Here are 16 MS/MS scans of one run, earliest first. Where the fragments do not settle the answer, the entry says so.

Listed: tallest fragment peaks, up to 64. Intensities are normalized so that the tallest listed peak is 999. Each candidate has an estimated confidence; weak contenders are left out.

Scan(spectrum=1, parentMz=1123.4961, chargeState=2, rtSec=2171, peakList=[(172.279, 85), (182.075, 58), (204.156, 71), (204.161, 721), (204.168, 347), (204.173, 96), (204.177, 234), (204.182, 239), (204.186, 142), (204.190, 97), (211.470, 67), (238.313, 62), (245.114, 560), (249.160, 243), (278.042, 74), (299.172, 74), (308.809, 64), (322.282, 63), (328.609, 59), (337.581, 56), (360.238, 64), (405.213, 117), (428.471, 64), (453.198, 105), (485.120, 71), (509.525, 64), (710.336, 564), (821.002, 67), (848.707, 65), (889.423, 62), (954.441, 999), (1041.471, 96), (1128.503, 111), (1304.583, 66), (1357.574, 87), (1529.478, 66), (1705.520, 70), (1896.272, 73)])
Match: LYQGQGGGQGGDSSPPEEEKPE
Reliability: 90%
Peak labels: y2 = 245.114 | a2 = 249.160 | b3 = 405.213 | internal-PPEE = 453.198 | internal-PPEEEK = 710.336 | b9 = 889.423 | y8 = 954.441 | y9 = 1041.471 | y10 = 1128.503 | y13 = 1357.574

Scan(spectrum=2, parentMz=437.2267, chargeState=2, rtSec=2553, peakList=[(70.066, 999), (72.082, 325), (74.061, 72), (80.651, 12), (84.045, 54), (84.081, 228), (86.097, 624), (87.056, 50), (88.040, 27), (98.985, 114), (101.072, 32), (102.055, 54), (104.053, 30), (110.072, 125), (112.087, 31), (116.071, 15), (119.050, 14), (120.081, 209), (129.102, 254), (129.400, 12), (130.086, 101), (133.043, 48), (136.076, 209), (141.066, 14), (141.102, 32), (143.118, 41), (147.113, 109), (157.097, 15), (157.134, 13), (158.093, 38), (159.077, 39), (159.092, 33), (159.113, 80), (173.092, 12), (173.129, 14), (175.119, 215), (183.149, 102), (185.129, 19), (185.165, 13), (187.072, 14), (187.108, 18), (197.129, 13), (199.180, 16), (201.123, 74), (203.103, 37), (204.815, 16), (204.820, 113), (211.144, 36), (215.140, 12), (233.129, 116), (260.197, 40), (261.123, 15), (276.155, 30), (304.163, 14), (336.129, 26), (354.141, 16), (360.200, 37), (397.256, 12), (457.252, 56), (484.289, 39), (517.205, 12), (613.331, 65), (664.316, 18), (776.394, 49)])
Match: PYESHLK
Reliability: 95%
Peak labels: immonium P = 70.066 | immonium E-H2O = 84.045 | immonium K-NH3 = 84.081 | immonium L/I = 86.097 | immonium E = 102.055 | immonium H = 110.072 | y1-H2O = 129.102 | y1-NH3 = 130.086 | immonium Y = 136.076 | y1 = 147.113 | a2 = 233.129 | y2 = 260.197 | b2 = 261.123 | internal-ESH-H2O = 336.129 | internal-ESH = 354.141 | y3 = 397.256 | y4 = 484.289 | internal-YESH = 517.205 | y5 = 613.331 | y6 = 776.394

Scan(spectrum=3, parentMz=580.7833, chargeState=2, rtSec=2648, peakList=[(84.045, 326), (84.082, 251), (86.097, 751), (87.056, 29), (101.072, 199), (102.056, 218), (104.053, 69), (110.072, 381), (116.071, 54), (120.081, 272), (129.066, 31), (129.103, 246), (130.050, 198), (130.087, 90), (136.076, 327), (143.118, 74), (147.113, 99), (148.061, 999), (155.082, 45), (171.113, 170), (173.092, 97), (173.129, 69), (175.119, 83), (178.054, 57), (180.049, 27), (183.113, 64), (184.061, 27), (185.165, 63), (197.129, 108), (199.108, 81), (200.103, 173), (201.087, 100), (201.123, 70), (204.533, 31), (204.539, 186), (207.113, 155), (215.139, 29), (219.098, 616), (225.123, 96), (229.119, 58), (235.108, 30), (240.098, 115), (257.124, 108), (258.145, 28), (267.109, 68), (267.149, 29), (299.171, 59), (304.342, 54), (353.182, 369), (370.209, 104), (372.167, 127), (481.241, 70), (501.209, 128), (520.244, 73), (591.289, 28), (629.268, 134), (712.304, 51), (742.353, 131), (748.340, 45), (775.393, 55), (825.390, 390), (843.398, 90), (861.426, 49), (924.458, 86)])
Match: AYHEQLTVAE
Reliability: 99%
Peak labels: immonium E-H2O = 84.045 | immonium L/I = 86.097 | immonium Q = 101.072 | immonium E = 102.056 | immonium H = 110.072 | y1-H2O = 130.050 | immonium Y = 136.076 | internal-VA-CO = 143.118 | y1 = 148.061 | internal-VA = 171.113 | internal-TV-CO = 173.129 | internal-TV-H2O = 183.113 | internal-LT-H2O = 197.129 | y2-H2O = 201.087 | internal-TV = 201.123 | a2 = 207.113 | internal-LT = 215.139 | y2 = 219.098 | b2 = 235.108 | internal-HE = 267.109 | b3 = 372.167 | b4 = 501.209 | b5 = 629.268 | b6 = 742.353 | b7-H2O = 825.390 | b7 = 843.398 | b8-H2O = 924.458

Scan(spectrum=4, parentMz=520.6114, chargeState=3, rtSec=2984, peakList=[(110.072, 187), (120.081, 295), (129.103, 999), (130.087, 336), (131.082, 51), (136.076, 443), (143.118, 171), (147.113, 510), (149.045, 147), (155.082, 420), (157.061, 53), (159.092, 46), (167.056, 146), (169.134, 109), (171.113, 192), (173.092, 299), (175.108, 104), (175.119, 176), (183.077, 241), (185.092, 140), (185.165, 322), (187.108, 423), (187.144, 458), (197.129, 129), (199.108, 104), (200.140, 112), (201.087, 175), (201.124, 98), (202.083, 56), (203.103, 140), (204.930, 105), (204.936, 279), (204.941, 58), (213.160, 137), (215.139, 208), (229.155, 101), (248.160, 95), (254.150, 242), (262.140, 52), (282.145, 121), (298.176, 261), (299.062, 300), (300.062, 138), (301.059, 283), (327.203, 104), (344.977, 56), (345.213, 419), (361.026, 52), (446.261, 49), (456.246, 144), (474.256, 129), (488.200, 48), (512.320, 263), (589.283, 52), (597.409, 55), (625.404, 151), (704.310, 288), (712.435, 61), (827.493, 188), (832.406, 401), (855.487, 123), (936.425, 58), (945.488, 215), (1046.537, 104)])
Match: EAVLTTVK[+14.0157]DDEPTK
Reliability: 30%
Peak labels: y1-H2O = 129.103 | y1-NH3 = 130.087 | y1 = 147.113 | a2 = 173.092 | b2-H2O = 183.077 | b2 = 201.087 | y2 = 248.160 | b3-H2O = 282.145 | y3-H2O = 327.203 | y3 = 345.213 | y4-H2O = 456.246 | y4 = 474.256 | y5 = 589.283 | y6 = 704.310 | y8 = 945.488 | y9 = 1046.537

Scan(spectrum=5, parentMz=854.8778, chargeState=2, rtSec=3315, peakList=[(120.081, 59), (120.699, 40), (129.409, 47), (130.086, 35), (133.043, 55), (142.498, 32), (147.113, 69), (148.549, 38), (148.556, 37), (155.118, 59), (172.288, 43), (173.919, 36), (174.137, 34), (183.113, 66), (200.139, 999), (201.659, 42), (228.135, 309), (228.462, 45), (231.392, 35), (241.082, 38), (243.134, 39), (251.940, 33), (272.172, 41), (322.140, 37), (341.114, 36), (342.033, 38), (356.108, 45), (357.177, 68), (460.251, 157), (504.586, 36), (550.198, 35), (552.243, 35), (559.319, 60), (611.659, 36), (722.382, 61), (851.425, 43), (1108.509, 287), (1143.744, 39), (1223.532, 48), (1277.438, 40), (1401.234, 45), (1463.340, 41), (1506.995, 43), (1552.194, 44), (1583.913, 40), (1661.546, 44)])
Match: NIEEDPC[+57.0215]EYVNQAK
Reliability: 99%
Peak labels: y1-NH3 = 130.086 | immonium C(cam) = 133.043 | y1 = 147.113 | a2 = 200.139 | b2 = 228.135 | internal-IE = 243.134 | b3 = 357.177 | y4 = 460.251 | internal-PC[+57.0215]EY = 550.198 | y5 = 559.319 | y6 = 722.382 | y7 = 851.425 | y9 = 1108.509 | y10 = 1223.532

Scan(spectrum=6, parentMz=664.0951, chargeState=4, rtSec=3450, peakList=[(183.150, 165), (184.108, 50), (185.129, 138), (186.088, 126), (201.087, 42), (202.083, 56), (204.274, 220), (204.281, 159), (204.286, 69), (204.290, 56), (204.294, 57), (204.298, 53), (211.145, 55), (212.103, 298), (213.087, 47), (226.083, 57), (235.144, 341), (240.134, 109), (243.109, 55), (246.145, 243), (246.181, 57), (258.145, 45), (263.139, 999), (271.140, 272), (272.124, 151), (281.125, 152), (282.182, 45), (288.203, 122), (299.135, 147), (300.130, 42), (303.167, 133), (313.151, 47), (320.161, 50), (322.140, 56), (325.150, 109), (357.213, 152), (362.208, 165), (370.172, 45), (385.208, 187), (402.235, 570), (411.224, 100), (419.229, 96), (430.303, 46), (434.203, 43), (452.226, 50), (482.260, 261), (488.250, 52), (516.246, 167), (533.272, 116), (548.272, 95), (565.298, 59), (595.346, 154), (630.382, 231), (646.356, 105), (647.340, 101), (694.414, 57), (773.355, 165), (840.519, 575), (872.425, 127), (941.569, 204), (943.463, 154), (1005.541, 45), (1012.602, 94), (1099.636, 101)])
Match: unknown

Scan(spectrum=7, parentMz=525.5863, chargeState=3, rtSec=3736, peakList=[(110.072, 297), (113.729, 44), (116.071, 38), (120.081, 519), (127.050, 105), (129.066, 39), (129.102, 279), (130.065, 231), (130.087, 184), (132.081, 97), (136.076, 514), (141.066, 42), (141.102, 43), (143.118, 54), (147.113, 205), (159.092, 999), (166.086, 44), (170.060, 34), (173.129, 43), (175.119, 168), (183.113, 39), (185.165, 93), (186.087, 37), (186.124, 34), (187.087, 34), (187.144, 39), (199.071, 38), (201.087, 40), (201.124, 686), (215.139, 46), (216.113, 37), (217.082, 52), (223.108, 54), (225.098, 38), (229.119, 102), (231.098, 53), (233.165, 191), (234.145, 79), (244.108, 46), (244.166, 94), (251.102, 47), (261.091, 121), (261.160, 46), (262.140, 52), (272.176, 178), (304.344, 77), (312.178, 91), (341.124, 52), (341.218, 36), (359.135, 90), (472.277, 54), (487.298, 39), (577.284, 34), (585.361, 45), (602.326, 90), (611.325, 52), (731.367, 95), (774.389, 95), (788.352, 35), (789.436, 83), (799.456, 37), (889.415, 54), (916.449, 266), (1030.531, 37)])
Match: GDWWIGGAEDRPSK via the M+1 peak
Reliability: 99%
Peak labels: y1-H2O = 129.102 | y1-NH3 = 130.087 | y1 = 147.113 | immonium W = 159.092 | internal-GGA = 186.087 | y2 = 234.145 | b3-H2O = 341.124 | b3 = 359.135 | y4 = 487.298 | y5 = 602.326 | y6 = 731.367 | y9 = 916.449

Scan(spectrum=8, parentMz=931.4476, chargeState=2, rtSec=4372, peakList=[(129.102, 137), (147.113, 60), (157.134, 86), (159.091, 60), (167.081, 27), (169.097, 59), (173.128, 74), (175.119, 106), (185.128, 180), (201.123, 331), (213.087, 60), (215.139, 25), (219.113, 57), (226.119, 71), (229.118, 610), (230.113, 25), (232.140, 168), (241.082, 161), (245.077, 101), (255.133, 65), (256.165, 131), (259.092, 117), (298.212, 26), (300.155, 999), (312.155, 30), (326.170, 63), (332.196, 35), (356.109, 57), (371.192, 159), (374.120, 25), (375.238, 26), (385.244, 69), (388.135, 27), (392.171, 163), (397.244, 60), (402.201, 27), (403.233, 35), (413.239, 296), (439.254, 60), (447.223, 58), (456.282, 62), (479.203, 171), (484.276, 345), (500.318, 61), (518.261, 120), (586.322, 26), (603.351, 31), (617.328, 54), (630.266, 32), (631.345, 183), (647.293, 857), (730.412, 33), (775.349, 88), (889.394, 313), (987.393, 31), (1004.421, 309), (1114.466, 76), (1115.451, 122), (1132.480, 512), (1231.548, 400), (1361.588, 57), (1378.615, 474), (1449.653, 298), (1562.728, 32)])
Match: DIALAFVQDNQPASC[+57.0215]GR
Reliability: 75%
Peak labels: internal-IA-CO = 157.134 | internal-PA = 169.097 | y1 = 175.119 | internal-IA = 185.128 | a2 = 201.123 | internal-AF = 219.113 | internal-QP = 226.119 | b2 = 229.118 | y2 = 232.140 | internal-ALA = 256.165 | internal-IAL = 298.212 | b3 = 300.155 | internal-LAF = 332.196 | a4 = 385.244 | y3 = 392.171 | internal-ALAF = 403.233 | b4 = 413.239 | a5 = 456.282 | y4 = 479.203 | b5 = 484.276 | a6 = 603.351 | y6-NH3 = 630.266 | b6 = 631.345 | y6 = 647.293 | b7 = 730.412 | y7 = 775.349 | y8 = 889.394 | y9-NH3 = 987.393 | y9 = 1004.421 | y10-H2O = 1114.466 | y10-NH3 = 1115.451 | y10 = 1132.480 | y11 = 1231.548 | y12-NH3 = 1361.588 | y12 = 1378.615 | y13 = 1449.653 | y14 = 1562.728

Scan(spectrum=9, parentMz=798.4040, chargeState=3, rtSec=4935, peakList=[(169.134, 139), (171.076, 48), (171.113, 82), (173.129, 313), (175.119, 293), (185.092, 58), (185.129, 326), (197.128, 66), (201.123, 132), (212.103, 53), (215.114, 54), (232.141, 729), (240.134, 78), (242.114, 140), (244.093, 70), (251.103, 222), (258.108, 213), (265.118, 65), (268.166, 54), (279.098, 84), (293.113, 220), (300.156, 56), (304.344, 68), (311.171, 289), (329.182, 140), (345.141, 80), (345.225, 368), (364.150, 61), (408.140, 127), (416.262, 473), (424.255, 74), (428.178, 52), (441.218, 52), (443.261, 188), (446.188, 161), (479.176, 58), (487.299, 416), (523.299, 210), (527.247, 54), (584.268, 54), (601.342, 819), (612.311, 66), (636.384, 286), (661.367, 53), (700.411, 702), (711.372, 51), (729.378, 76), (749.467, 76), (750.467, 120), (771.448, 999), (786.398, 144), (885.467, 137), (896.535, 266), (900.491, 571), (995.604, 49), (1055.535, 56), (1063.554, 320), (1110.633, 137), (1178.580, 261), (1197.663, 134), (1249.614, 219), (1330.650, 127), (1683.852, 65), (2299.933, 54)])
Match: AIGSVDSKGVASAADYEAVNAALGR via the M+1 peak
Reliability: 90%
Peak labels: internal-IG = 171.113 | y1 = 175.119 | b2 = 185.129 | y2-NH3 = 215.114 | y2 = 232.141 | internal-DY-CO = 251.103 | internal-AAD = 258.108 | internal-YE-CO = 265.118 | internal-DY = 279.098 | internal-YE = 293.113 | internal-EAV = 300.156 | b4-H2O = 311.171 | b4 = 329.182 | internal-SAAD = 345.141 | y3 = 345.225 | internal-YEA = 364.150 | internal-DYE = 408.140 | y4 = 416.262 | internal-ADYE = 479.176 | y5 = 487.299 | y6 = 601.342 | y7 = 700.411 | y8 = 771.448 | y9 = 900.491 | b12-NH3 = 1055.535 | y10 = 1063.554 | y11 = 1178.580 | y12 = 1249.614

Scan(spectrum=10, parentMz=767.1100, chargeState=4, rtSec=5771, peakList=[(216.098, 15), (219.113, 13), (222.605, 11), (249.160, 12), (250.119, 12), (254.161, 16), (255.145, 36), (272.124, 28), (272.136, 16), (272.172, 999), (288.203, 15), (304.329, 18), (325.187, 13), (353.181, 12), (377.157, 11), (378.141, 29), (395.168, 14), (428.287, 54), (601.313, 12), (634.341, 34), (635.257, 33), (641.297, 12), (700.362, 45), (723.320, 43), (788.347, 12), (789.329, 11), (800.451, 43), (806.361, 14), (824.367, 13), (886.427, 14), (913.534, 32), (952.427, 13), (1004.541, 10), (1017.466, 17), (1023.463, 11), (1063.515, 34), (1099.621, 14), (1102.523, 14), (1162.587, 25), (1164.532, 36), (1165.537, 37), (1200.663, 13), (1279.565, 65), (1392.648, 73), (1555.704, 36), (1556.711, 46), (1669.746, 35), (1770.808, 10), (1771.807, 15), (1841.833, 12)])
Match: QEHWAATQATNYLDFMADLSIDRDPR via the M+1 peak
Reliability: 40%
Alternative assignments: QEHWAATQATN[+0.9840]YLDFMADLSIDRDPR (15%)
Peak labels (best match): internal-TN = 216.098 | y2-H2O = 254.161 | y2-NH3 = 255.145 | internal-DR = 272.136 | y2 = 272.172 | b3-H2O = 377.157 | b3-NH3 = 378.141 | b3 = 395.168 | b5-NH3 = 635.257 | y5-NH3 = 641.297 | b6 = 723.320 | b7-H2O = 806.361 | b7 = 824.367 | b8 = 952.427 | b9 = 1023.463

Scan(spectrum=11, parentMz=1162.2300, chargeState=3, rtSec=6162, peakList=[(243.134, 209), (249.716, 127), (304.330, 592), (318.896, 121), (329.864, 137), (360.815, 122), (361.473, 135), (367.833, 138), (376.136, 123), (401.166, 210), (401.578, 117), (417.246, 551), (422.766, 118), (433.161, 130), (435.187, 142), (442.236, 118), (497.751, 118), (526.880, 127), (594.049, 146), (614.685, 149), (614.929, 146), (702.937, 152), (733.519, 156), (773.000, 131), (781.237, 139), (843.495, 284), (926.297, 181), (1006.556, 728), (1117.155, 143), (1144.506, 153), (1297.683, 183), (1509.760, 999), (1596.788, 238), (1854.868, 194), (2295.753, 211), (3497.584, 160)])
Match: TTSETVNVDGVLENGLEESPDYQYVDIVLER via the M+1 peak
Reliability: 60%
Peak labels: internal-LE = 243.134 | b4-H2O = 401.166 | y3 = 417.246 | y7 = 843.495 | y8 = 1006.556 | y10 = 1297.683 | y12 = 1509.760 | y13 = 1596.788 | y15 = 1854.868

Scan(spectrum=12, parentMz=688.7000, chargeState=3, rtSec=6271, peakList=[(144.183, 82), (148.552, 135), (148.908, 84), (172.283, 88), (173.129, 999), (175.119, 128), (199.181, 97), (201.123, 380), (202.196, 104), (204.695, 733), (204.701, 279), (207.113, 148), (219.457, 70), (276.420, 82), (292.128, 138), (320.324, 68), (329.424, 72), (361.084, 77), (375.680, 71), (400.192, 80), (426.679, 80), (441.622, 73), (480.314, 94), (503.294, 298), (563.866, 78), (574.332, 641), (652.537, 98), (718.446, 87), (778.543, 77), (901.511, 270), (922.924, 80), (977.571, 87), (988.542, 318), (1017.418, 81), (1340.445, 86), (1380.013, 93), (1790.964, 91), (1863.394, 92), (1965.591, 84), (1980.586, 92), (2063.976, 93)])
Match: SISFGELNNLSDVLATNLR via the M+1 peak
Reliability: 90%
Peak labels: a2 = 173.129 | y1 = 175.119 | b2 = 201.123 | internal-SFG = 292.128 | y4 = 503.294 | y5 = 574.332 | y8 = 901.511 | y9 = 988.542

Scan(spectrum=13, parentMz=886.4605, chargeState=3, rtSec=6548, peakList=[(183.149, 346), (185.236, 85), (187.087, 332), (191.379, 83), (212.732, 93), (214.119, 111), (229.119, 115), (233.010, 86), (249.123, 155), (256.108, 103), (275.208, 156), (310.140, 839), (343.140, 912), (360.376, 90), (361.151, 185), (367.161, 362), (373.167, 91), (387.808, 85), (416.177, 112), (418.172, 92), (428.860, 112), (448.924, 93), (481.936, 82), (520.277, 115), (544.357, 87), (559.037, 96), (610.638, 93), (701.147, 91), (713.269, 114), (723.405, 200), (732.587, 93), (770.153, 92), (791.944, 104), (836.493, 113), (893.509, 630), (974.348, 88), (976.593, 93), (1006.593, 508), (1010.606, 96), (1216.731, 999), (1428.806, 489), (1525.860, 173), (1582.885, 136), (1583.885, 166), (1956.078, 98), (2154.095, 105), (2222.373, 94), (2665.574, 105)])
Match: SSWWSNVDLGPPDPILGITEAFKK
Reliability: 90%
Peak labels: internal-NV = 214.119 | internal-DL = 229.119 | y2 = 275.208 | internal-PPD = 310.140 | b3-H2O = 343.140 | b3 = 361.151 | internal-GPPD = 367.161 | internal-WW = 373.167 | internal-SNVD = 416.177 | internal-PPDPI = 520.277 | y6 = 723.405 | y15++ = 791.944 | y7 = 836.493 | y8 = 893.509 | y9 = 1006.593 | y11 = 1216.731 | y13 = 1428.806 | y14 = 1525.860 | y15 = 1582.885 | y15 M+1 = 1583.885

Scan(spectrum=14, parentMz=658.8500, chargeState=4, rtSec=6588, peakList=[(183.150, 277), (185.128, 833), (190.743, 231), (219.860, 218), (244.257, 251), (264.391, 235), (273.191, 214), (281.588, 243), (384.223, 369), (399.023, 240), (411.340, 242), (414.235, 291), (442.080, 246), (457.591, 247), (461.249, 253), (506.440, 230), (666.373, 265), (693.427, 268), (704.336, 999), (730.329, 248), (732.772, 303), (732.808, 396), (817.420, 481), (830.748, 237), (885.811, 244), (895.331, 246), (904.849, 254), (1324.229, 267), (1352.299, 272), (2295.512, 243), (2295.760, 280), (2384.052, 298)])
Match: ALAQPIVASQ[+0.9840]AYTVSAEILNEAGWK via the M+1 peak
Reliability: 55%
Alternative assignments: ALAQPIVASQAYTVSAEILNEAGWK via the M+2 peak (35%)
Peak labels (best match): b2 = 185.128 | b4 = 384.223 | y4 = 461.249 | b7 = 693.427 | y6 = 704.336 | y7 = 817.420

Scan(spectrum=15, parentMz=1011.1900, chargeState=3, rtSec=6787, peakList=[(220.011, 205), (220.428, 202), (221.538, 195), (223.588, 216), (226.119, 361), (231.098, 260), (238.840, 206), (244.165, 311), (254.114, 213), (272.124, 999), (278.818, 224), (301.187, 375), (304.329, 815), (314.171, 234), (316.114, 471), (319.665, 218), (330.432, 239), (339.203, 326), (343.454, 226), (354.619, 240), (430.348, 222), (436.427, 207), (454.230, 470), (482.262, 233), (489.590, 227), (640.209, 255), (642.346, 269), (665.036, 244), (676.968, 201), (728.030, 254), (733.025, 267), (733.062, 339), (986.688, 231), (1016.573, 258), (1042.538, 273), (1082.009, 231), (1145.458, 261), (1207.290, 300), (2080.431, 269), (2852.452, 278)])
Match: EAAISLGLLTEEQFAEWVRPEDMLGPK via the M+2 peak
Reliability: 50%
Alternative assignments: EAAISLGLLTEEQ[+0.9840]FAEWVRPEDMLGPK via the M+1 peak (5%)
Peak labels (best match): y2 = 244.165 | b3-H2O = 254.114 | b3 = 272.124 | y3 = 301.187 | b5-H2O = 454.230 | b7 = 642.346 | y9 = 1042.538

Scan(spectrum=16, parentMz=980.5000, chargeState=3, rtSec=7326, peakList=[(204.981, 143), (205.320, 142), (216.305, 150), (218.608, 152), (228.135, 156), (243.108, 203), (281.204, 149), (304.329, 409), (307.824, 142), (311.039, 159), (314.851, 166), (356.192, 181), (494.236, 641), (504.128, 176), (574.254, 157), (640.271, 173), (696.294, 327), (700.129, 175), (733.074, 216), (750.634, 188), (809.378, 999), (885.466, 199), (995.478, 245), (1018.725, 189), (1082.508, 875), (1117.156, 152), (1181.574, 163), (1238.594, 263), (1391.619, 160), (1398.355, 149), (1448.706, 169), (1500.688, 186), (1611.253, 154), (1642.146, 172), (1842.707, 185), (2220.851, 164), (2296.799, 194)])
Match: AGNILLATDGTVQLADFGVSSVISDFGDR via the M+1 peak
Reliability: 90%
Peak labels: internal-NI = 228.135 | b3 = 243.108 | b4 = 356.192 | y4 = 494.236 | y6 = 696.294 | y7 = 809.378 | y9 = 995.478 | y10 = 1082.508 | y11 = 1181.574 | y12 = 1238.594 | y14 = 1500.688

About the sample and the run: The proteins had been digested by trypsin. Data acquired on Q Exactive.